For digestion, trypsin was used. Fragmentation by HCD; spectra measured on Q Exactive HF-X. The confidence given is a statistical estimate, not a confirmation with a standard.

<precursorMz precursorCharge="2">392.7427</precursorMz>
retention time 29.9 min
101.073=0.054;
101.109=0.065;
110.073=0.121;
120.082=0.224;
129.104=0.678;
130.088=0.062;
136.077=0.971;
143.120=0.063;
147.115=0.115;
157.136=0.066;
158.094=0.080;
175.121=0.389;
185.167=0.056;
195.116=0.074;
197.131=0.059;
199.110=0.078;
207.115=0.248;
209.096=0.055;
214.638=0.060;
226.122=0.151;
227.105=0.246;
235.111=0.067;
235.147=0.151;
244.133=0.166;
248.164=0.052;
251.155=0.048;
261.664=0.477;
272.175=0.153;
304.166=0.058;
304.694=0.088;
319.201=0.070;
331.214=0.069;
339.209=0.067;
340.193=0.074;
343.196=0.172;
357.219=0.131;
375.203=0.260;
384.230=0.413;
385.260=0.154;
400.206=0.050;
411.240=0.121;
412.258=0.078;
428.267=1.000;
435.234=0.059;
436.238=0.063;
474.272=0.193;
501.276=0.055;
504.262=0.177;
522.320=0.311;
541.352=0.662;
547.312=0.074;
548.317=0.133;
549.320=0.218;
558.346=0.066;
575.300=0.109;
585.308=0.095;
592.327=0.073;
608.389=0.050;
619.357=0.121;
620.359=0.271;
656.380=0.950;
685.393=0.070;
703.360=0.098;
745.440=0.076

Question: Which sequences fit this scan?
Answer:
- KDLPGVR | 99%

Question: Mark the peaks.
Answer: 428.267 y4 | 656.380 y6 | 541.352 y5 | 384.230 precursor-17^2 | 175.121 y1 | 227.105 b2-17 | 244.133 b2 | 226.122 b2-18 | 357.219 b3 | 411.240 y4-17 | 158.094 y1-17 | 340.193 b3-17 | 331.214 y3 | 339.209 b3-18 | 101.109 a1 | 214.638 y4^2

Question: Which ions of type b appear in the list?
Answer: b2 and b3.

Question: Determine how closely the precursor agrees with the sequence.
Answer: Calculated m/z: 392.7374; error: +13.4 ppm.